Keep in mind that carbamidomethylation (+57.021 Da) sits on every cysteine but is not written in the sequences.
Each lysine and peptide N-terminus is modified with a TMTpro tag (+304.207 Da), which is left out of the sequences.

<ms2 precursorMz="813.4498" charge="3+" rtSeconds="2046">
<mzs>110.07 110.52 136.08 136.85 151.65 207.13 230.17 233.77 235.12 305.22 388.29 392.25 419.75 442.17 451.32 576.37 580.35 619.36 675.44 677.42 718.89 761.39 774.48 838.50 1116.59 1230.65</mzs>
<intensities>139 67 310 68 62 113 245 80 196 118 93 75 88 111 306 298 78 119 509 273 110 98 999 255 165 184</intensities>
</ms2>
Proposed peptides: {"SIAVYYDNPHTVPPEK": 0.99}
PTMs: only the fixed ones
Calculated monoisotopic mass: 2437.3139 Da
Explained intensity: 78%
Taxon: Mus musculus
Observed mass: 2437.328 Da
Assigned peaks: 110.07 immonium H | 136.08 immonium Y | 207.13 int PH-CO | 235.12 int PH | 305.22 tag ion | 392.25 b1 | 451.32 y1 | 576.37 b3 | 580.35 y2 | 675.44 b4 | 677.42 y3 | 774.48 y4 | 838.50 b5 | 1116.59 b7 | 1230.65 b8

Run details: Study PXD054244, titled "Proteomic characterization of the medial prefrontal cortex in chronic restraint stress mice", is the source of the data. The sample material stems from Mus musculus. Experimental condition: material: medial prefrontal cortex. Digested with trypsin. The instrument used was Orbitrap Fusion Lumos.